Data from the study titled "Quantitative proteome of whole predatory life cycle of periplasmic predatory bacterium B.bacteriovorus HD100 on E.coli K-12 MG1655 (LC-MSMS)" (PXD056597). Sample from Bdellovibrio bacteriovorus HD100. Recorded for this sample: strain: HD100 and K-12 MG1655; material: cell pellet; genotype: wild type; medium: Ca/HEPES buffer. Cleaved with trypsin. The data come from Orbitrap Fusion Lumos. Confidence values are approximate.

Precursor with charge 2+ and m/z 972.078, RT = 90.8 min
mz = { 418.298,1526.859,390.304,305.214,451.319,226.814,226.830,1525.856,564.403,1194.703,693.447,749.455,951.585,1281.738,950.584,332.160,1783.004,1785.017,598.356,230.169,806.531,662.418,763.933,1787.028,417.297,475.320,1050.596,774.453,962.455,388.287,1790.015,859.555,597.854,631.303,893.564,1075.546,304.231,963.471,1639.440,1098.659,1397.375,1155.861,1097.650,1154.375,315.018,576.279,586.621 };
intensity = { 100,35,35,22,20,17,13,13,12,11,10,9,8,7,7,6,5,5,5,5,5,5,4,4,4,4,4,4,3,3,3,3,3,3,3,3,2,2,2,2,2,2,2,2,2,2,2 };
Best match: (tmtpro)-IPFSPFGSLEIK(tmtpro)
Confidence: 0.99
Explained intensity: 67%
Bonds covered: 10 of 11
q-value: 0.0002
Precursor neutral mass: 1942.141 Da
Ions assigned: intact tag = 305.21, internal PFS = 332.16, a_1 = 390.30, b_1 = 418.30, y_1 = 451.32, y_2 = 564.40, internal PFSPF = 576.28, y_8++ = 597.85, b_3 = 662.42, y_3 = 693.45, b_4 = 749.46, y_4 = 806.53, y_5 = 893.56, y_6 = 950.58, y_6 13C = 951.59, b_7 = 1050.60, y_7 = 1097.65, y_7 13C = 1098.66, y_8 = 1194.70, y_9 = 1281.74, y_11 = 1525.86